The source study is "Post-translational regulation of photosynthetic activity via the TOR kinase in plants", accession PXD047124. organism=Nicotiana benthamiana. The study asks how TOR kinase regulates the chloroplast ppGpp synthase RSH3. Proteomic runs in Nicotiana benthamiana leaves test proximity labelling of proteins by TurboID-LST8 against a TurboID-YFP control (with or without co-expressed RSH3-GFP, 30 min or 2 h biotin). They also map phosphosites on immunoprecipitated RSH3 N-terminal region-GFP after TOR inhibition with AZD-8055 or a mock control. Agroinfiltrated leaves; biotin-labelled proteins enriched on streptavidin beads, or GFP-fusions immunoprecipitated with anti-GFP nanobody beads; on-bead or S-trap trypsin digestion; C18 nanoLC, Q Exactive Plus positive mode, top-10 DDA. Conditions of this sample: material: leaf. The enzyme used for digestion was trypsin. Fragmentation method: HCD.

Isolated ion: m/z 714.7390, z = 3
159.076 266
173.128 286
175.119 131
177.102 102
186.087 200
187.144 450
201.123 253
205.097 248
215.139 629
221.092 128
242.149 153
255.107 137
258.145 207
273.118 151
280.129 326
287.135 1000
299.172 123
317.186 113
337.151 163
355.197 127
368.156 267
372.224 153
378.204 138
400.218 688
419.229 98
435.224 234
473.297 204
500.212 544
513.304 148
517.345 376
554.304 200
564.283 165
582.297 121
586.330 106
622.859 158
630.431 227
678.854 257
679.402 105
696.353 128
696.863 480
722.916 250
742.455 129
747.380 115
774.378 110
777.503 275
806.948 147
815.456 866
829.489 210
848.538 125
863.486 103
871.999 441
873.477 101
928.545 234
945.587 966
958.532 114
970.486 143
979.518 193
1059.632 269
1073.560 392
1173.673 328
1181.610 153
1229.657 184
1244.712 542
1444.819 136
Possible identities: {"SAQLIGQSIANNPAFITLRK": 0.99}
Modifications: none | Elemental formula: C95H160N28O28 | Precursor error: -0.2 ppm | Observed mass: 2141.195 Da | Residues the ladder does not order: S1-A2, G6-Q7, T17-K20
What each peak is: 287.135 = b3 | 945.587 = y8 | 815.456 = y15++ | 400.218 = b4 | 215.139 = internal IT | 1244.712 = y11 | 187.144 = internal IT-CO | 871.999 = y16++ | 517.345 = y4 | 1173.673 = y10 | 173.128 = internal SI-CO | 777.503 = y6 | 1059.632 = y9 | 159.076 = b2 | 201.123 = internal SI | 722.916 = y13++ | 928.545 = y17++ | 630.431 = y5 | 473.297 = y8++ | 186.087 = internal GQ | 622.859 = y11++ | 242.149 = internal QL | 372.224 = a4 | 273.118 = internal GQS | 513.304 = b5 | 806.948 = y15-NH3++ | 255.107 = internal GQS-H2O | 1444.819 = y13 | 848.538 = y7 | 299.172 = internal IGQ | 679.402 = y12++ | 863.486 = y16-NH3++